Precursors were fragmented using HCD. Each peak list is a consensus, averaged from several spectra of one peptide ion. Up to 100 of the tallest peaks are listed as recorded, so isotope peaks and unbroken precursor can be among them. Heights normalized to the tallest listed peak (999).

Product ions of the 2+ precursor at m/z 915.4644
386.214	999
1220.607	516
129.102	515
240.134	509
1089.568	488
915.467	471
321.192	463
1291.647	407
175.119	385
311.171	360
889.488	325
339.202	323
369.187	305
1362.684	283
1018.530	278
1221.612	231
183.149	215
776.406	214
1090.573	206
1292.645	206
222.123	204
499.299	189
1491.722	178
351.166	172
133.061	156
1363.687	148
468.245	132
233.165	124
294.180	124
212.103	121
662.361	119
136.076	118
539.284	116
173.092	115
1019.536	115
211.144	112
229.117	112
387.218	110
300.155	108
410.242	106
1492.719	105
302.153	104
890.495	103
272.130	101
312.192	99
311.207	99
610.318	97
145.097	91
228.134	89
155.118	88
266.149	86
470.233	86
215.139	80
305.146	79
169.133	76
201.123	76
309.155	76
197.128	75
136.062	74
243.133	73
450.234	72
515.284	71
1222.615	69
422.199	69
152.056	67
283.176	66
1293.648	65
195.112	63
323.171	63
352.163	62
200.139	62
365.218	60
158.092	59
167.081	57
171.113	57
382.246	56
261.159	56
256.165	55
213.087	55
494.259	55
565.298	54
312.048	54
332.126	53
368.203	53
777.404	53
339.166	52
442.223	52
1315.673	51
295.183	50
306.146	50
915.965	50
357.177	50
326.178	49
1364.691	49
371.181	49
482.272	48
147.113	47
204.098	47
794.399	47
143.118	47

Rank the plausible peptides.
E[Glu->pyro-Glu]KVEAAMAELNYIPNR (99%)

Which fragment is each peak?
y3+ (386.21); y10+ (1220.61); b2+ (240.13); y9+ (1089.57); prec++ (915.47); b3-H2O+ (321.19); y11+ (1291.65); y1+ (175.12); y7+ (889.49); b3+ (339.20); y3-NH3+ (369.19); y12+ (1362.68); y8+ (1018.53); y10+ isotope (1221.61); IP-CO internal (183.15); y6+ (776.41); y9+ isotope (1090.57); y11+ isotope (1292.65); b2-H2O+ (222.12); y4+ (499.30); y13+ (1491.72); y12+ isotope (1363.69); b4+ (468.25); PN internal (212.10); y5+ (662.36); imm. Y (136.08); b5+ (539.28); y8+ isotope (1019.54); IP internal (211.14); VE internal (229.12); y3+ isotope (387.22); VEA internal (300.16); y13+ isotope (1492.72); y7+ isotope (890.50); a3+ (311.21); b6+ (610.32); LN internal (228.13); EL-CO internal (215.14); VE-CO internal (201.12); EL internal (243.13); b4-H2O+ (450.23); y10+ 2nd isotope (1222.62); y11+ 2nd isotope (1293.65); LN-CO internal (200.14); y1-NH3+ (158.09); MAE internal (332.13); y3-H2O+ (368.20); y6+ isotope (777.40); ELN-H2O internal (339.17); prec++ isotope (915.97); ELN internal (357.18); y12+ 2nd isotope (1364.69); y4-NH3+ (482.27)

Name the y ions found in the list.
y1, y3, y4, y5, y6, y7, y8, y9, y10, y11, y12 and y13.

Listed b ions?
b2, b3, b4, b5 and b6.

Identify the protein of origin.
Lactose operon repressor (lacI, P03023), residues 36 to 51.